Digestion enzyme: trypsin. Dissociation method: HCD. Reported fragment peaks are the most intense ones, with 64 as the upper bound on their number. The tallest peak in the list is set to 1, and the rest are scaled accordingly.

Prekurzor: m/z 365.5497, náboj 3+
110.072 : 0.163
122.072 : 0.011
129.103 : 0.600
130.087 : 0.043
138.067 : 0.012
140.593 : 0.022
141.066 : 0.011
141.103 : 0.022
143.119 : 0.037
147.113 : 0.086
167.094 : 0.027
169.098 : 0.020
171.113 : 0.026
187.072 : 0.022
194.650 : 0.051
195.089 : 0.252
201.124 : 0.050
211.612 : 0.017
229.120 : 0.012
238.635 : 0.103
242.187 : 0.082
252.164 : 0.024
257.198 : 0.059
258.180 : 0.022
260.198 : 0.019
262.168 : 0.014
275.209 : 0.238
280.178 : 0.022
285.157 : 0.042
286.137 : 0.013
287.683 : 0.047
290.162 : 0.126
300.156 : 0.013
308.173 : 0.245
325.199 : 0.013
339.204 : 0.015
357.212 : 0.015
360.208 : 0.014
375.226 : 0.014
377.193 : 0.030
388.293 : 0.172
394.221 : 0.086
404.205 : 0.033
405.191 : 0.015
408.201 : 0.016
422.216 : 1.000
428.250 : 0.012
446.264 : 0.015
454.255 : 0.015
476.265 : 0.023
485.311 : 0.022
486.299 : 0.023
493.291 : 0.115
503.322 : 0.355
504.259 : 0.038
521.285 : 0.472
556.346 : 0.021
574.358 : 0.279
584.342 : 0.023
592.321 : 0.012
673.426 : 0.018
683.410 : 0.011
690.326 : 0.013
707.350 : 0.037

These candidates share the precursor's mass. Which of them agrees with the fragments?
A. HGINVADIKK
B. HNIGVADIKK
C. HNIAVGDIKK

A: HGINVADIKK. Count the b and y ions that match: 16 for A, 14 for B and 8 for C.

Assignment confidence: 99%
Interpreted peaks:
147.113 → y1
275.209 → y2
388.293 → y3
194.650 → y3²⁺
503.322 → y4
252.164 → y4²⁺
574.358 → y5
287.683 → y5²⁺
673.426 → y6
195.089 → b2
308.173 → b3
422.216 → b4
211.612 → b4²⁺
521.285 → b5
592.321 → b6
707.350 → b7
129.103 → y1-H2O
130.087 → y1-NH3
257.198 → y2-H2O
258.180 → y2-NH3
485.311 → y4-H2O
486.299 → y4-NH3
556.346 → y5-H2O
290.162 → b3-H2O
404.205 → b4-H2O
405.191 → b4-NH3
504.259 → b5-NH3
690.326 → b7-NH3
167.094 → a2
280.178 → a3
394.221 → a4
493.291 → a5
143.119 → internal GI-CO
171.113 → internal GI
187.072 → internal AD
201.124 → internal DI-CO
229.120 → internal DI
242.187 → internal IK
285.157 → internal GIN
300.156 → internal ADI
357.212 → internal DIK
428.250 → internal ADIK
110.072 → H immonium